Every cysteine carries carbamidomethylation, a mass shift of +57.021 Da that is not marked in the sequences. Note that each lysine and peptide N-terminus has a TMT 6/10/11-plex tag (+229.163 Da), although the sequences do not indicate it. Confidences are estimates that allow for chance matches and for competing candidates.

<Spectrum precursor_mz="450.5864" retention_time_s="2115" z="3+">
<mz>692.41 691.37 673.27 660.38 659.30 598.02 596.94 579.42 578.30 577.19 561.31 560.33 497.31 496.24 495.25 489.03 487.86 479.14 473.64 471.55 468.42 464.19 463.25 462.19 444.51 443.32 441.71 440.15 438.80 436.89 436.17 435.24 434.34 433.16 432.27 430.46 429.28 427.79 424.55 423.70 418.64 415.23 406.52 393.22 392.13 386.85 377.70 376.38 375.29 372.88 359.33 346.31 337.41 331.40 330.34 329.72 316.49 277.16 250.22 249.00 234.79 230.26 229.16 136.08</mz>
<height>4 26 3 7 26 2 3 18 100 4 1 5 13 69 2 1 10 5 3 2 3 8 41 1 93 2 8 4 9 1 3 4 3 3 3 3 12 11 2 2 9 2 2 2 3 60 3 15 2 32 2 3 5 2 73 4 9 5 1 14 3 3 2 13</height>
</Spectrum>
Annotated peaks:
376.38  y1
463.25  y2
578.30  y3
691.37  y4
346.31  y4++
427.79  y5++
249.00  b2++
659.30  b3
330.34  b3++
386.85  b4++
487.86  b6++
560.33  y3-H2O
496.24  b2 or y6++
136.08  immonium Y
464.19  y2 isotope
561.31  y3-H2O isotope
579.42  y3 isotope
660.38  b3 isotope
692.41  y4 isotope
Best hit: EHYLDSK
ID confidence: very high, 99%
Also possible: n/a
Monoisotopic mass: 1348.7393 Da; Matched intensity: 64%; Bond coverage: 5 of 6; From protein: Conserved oligomeric Golgi complex subunit 3 (COG3, Q96JB2); Precursor neutral mass: 1348.737 Da

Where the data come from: The sample analysed here came from Homo sapiens. Conditions of this sample: run type: fraction series; material: hiPSC-derived pancreatic endocrine cells and adult pancreatic islets (mixed in TMT pool); extract: basic pH reversed-phase peptide fraction. Peptides were generated by digestion with trypsin. Instrument: Orbitrap Fusion, CID. Fragment m/z values are accurate only to about 0.5.